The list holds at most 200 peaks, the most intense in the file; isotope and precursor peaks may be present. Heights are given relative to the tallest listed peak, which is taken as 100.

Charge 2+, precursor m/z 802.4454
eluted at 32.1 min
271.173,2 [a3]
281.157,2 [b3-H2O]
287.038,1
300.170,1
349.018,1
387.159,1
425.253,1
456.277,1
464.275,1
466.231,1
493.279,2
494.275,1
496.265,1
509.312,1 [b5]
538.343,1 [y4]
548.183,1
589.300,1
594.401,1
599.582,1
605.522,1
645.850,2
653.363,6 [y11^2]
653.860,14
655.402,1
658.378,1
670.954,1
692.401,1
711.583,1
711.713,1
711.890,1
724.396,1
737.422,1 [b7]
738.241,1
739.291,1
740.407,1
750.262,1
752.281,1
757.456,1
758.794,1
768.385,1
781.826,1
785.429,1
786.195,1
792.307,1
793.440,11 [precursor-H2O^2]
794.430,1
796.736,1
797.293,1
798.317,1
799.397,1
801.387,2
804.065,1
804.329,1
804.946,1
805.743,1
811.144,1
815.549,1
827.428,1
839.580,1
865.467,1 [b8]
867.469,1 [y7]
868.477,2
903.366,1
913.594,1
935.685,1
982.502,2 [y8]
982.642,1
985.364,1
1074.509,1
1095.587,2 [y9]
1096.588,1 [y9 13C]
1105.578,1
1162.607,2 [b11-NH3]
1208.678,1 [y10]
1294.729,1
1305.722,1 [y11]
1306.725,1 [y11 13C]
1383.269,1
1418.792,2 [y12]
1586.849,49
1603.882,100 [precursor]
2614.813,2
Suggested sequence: QGLPILDQSNLLHR (0.90)
PTMs: none; Formula: C70H118N22O21; Calculated mass: 1602.8842 Da; Mass error: -4.9 ppm; Share of listed intensity explained: 55%; Bonds covered: 8 of 13; Source protein: Translation initiation factor 5A-like N-terminal domain-containing protein (PDIGIT_LOCUS13997, A0A9W4UTE0); Location: 470-483; Species: Periconia digitata; Residues the ladder does not order: Q1-G2, S9-N10, L11-R14

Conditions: The sample originates from Periconia digitata. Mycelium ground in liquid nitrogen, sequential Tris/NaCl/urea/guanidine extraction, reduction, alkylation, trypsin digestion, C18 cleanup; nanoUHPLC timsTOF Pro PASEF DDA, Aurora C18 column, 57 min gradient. Sample details: strain: Y3 (CNCM I-4278); material: mycelium. enzyme=trypsin. The mass spectrometer used for acquisition was timsTOF Pro.